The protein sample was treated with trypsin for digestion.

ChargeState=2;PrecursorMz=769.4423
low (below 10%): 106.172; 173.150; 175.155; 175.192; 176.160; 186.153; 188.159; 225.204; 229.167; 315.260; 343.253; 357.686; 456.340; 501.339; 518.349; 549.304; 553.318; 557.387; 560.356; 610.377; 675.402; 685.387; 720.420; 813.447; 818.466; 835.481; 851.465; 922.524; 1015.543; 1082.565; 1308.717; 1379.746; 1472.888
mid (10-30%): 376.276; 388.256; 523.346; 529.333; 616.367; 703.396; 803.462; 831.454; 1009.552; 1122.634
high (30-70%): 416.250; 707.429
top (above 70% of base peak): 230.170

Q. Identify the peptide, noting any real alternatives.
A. [TMT6plex]-WLSSQPSFK[TMT6plex] (confident)

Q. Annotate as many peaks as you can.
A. tag ion at 230.170; y1+ at 376.276; a1+ at 388.256; b1+ at 416.250; a2+ at 501.339; y2+ at 523.346; b2+ at 529.333; y3+ at 610.377; b3+ at 616.367; a4+ at 675.402; b4-H2O+ at 685.387; b4+ at 703.396; y4+ at 707.429; a5+ at 803.462; b5-H2O+ at 813.447; y5-NH3+ at 818.466; b5+ at 831.454; y5+ at 835.481; y6+ at 922.524; y7+ at 1009.552; b7+ at 1015.543; y8+ at 1122.634

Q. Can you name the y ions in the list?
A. y1, y2, y3, y4, y5, y6, y7 and y8.

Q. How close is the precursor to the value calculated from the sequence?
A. Theory gives m/z 769.4426; the error is then -0.4 ppm.